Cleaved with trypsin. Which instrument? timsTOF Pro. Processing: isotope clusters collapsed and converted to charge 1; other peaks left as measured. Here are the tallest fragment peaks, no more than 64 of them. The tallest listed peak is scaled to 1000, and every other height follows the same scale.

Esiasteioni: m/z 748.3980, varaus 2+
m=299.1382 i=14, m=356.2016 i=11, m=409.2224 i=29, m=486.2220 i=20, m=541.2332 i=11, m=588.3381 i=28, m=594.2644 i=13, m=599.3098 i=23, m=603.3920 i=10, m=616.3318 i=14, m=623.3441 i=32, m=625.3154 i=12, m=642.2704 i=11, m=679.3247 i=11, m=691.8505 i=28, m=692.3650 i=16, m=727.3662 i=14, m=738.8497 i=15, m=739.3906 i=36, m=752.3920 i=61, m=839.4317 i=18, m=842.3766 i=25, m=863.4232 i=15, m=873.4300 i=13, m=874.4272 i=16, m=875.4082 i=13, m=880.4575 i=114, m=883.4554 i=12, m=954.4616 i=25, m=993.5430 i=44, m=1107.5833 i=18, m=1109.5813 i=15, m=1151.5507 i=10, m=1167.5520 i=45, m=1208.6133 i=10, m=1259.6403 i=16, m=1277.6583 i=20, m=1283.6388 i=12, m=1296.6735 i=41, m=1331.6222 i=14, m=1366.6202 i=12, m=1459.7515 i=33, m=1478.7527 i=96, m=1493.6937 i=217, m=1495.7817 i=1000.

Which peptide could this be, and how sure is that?
LSSTNLQEK[hydroxyisobutyryl]AYR (high)

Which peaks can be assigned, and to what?
409.2224 -> y3; 623.3441 -> y4; 752.3920 -> y5; 880.4575 -> y6; 993.5430 -> y7; 1107.5833 -> y8; 1208.6133 -> y9; 691.8505 -> y11^2+; 616.3318 -> b6; 873.4300 -> b8; 863.4232 -> y6-17; 1277.6583 -> y10-18; 486.2220 -> b5-17; 599.3098 -> b6-17; 727.3662 -> b7-17; 588.3381 -> a6; 739.3906 -> p-18^2+; 1495.7817 -> p